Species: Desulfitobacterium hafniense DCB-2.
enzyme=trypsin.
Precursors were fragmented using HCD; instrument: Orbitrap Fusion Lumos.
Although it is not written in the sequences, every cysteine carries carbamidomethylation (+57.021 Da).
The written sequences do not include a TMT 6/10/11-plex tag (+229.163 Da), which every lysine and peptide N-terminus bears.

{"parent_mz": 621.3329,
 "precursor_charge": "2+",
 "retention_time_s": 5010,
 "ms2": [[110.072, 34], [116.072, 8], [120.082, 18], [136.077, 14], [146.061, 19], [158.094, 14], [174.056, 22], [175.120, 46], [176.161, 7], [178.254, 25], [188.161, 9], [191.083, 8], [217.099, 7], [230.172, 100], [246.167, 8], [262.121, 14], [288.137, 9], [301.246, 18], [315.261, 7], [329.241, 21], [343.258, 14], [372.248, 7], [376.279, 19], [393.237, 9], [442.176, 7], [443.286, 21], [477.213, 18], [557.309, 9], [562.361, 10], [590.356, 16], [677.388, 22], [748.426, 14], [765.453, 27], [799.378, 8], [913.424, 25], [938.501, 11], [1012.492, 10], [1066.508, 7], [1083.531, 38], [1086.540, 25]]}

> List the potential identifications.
{"VNFSAW(kyn)ER": "strong, 90%"}

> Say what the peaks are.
[(175.12, "y1"), (799.38, "y6"), (913.42, "y7"), (329.24, "b1"), (443.29, "b2"), (590.36, "b3"), (677.39, "b4"), (748.43, "b5"), (938.50, "b6"), (158.09, "y1-17"), (477.21, "y3-17"), (301.25, "a1"), (562.36, "a3"), (120.08, "imm F"), (230.17, "intact tag")]

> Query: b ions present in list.
b1, b2, b3, b4, b5 and b6.

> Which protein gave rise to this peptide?
Formate--tetrahydrofolate ligase 1 (fhs1, Q251P8), residues 40 to 47.

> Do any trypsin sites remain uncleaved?
Zero.

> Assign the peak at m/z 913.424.
m/z 913.424 corresponds to y7, i.e. the last 7 residues (NFSAWER), charge 1+.